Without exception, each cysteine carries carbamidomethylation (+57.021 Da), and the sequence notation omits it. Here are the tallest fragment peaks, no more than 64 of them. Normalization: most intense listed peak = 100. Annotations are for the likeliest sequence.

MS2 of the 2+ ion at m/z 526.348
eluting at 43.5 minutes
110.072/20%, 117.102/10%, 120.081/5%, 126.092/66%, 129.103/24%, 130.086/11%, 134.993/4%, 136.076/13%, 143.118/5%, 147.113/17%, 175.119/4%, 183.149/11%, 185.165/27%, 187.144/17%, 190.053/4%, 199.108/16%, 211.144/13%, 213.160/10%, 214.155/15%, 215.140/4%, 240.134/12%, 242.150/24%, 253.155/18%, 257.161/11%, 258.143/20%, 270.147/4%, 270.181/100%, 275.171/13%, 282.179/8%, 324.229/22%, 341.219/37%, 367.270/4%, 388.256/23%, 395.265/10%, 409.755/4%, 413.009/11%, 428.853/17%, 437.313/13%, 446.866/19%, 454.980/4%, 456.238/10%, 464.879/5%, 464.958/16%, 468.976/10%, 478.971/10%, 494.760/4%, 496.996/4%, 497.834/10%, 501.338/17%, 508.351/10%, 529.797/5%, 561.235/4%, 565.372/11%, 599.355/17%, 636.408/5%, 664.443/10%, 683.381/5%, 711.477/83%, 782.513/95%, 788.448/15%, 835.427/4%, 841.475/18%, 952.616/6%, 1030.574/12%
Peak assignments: y1 at 147.113; y2 at 275.171; y3 at 388.256; y4 at 501.338; y6 at 711.477; y7 at 782.513; b2 at 270.181; b3 at 341.219; b6 at 664.443; y1-H2O at 129.103; y1-NH3 at 130.086; y2-H2O at 257.161; y2-NH3 at 258.143; b2-NH3 at 253.155; internal-PL-CO at 183.149; internal-PL at 211.144; internal-LQ-CO at 214.155; internal-LQ at 242.150; internal-APL at 282.179; internal-PLL at 324.229; internal-APLL at 395.265; internal-PLLL at 437.313; internal-PLLLQ at 565.372
Sequence: (ac)-VKAPLLLQK, secure, 98%
Bond coverage: 6 of 8 | Organism: Homo sapiens | Observed mass: 1050.681 Da | Stretches of unproven order: V1-K2, P4-L5

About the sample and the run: Organism of origin: Homo sapiens. The digestion used trypsin. Fragmentation type: HCD.